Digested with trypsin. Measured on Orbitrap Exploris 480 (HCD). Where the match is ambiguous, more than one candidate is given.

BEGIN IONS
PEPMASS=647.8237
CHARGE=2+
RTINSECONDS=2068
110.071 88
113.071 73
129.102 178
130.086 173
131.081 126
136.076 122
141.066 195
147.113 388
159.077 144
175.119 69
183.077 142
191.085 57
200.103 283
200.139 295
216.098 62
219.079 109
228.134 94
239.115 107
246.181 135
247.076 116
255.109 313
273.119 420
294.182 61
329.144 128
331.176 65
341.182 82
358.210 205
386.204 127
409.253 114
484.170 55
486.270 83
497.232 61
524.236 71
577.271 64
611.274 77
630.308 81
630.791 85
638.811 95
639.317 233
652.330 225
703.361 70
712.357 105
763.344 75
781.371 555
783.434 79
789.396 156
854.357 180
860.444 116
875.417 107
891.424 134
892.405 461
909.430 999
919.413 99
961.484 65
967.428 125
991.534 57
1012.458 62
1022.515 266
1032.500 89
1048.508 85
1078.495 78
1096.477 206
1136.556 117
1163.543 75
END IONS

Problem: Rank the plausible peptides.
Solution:
1. GTNIQENEYVK, 0.90

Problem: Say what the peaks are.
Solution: 147.113 [y1] | 246.181 [y2] | 652.330 [y5] | 781.371 [y6] | 909.430 [y7] | 1022.515 [y8] | 1136.556 [y9] | 159.077 [b2] | 273.119 [b3] | 386.204 [b4] | 129.102 [y1-H2O] | 130.086 [y1-NH3] | 891.424 [y7-H2O] | 892.405 [y7-NH3] | 141.066 [b2-H2O] | 255.109 [b3-H2O] | 497.232 [b5-NH3] | 131.081 [a2] | 358.210 [a4] | 638.811 [precursor-H2O++] | 200.139 [internal NI-CO] | 216.098 [internal TN] | 228.134 [internal NI] | 136.076 [imm(Y)]

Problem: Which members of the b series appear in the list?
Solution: b2, b3 and b4.

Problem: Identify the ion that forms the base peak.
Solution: The ion y7 accounts for m/z 909.430: the last 7 residues (QENEYVK), charge 1+.

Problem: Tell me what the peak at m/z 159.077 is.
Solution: m/z: 159.077 | Ion: b2 | Description: the first 2 residues (GT), charge 1+

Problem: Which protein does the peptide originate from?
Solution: Protein pelota homolog (Pelo, Q5XIP1), residues 85 to 95.